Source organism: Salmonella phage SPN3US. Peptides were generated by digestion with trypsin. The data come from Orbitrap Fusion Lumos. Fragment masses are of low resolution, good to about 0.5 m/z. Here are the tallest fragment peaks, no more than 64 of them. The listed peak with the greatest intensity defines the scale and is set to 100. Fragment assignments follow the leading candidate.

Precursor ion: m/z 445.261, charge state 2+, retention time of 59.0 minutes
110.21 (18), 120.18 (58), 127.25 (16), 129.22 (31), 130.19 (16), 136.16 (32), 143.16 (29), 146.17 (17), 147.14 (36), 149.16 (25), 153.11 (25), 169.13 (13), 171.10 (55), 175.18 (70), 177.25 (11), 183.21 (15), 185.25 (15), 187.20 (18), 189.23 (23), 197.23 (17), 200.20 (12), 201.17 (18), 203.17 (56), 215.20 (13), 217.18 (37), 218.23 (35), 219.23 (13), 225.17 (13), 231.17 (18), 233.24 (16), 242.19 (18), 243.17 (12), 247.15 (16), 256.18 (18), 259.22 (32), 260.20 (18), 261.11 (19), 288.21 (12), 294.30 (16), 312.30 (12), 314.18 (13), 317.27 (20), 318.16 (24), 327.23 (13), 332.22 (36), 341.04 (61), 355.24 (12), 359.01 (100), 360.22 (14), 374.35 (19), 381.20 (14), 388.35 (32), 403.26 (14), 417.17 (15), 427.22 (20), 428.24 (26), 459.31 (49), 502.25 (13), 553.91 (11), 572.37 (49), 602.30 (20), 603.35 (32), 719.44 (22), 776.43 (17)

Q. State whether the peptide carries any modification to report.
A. Yes. Present: acetylation on the N-terminus.

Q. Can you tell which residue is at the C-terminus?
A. Lysine (K).

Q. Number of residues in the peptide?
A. Peptide length = 9 residues.

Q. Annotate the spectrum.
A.
147.14	y_1 +K
317.27	y_3 +VA
388.35	y_4 +A
459.31	y_5 +A
572.37	y_6 +L
719.44	y_7 +F
776.43	y_8 +G
171.10	b_2 +(+42.01)-AG
318.16	b_3 +F
502.25	b_5 +LA
129.22	y_1-H2O
200.20	y_2-H2O
201.17	y_2-NH3
153.11	b_2-H2O
143.16	a_2
120.18	imm(F)

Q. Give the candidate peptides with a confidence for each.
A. (+42.01)-AGFLAAVAK
ID confidence: probable, 85%